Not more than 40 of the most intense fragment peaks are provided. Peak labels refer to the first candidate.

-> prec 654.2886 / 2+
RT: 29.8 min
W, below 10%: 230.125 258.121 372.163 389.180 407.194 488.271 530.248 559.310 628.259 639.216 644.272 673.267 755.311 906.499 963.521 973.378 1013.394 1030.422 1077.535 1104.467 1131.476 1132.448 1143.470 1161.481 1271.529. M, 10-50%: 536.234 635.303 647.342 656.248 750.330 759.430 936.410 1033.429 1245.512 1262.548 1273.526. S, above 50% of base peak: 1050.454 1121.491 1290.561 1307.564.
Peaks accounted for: [(230.125, "a2"), (258.121, "b2"), (372.163, "b3"), (389.180, "y3-H2O"), (407.194, "y3"), (536.234, "y4"), (635.303, "y5"), (656.248, "b5-NH3"), (673.267, "b5"), (750.330, "y6"), (755.311, "b6-NH3"), (936.410, "y7"), (1013.394, "b8-NH3"), (1030.422, "b8"), (1033.429, "y8-NH3"), (1050.454, "y8"), (1104.467, "y9-NH3"), (1121.491, "y9"), (1143.470, "b9-H2O"), (1161.481, "b9"), (1307.564, "precursor")]
Proposed sequence: WANWDVEEMK - 0.99
Modified residues: none
Calculated mass: 1306.5652 Da
Protein's organism: Periconia digitata
Observed mass: 1306.563 Da
Cleavage: one end was not made by the enzyme
Order not fixed by the main ion series: none

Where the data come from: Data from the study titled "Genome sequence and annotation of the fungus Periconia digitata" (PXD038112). Sample organism: Periconia digitata. Conditions of this sample: strain: Y3 (CNCM I-4278); material: mycelium. Protein cleavage by trypsin. The peptides were measured on timsTOF Pro.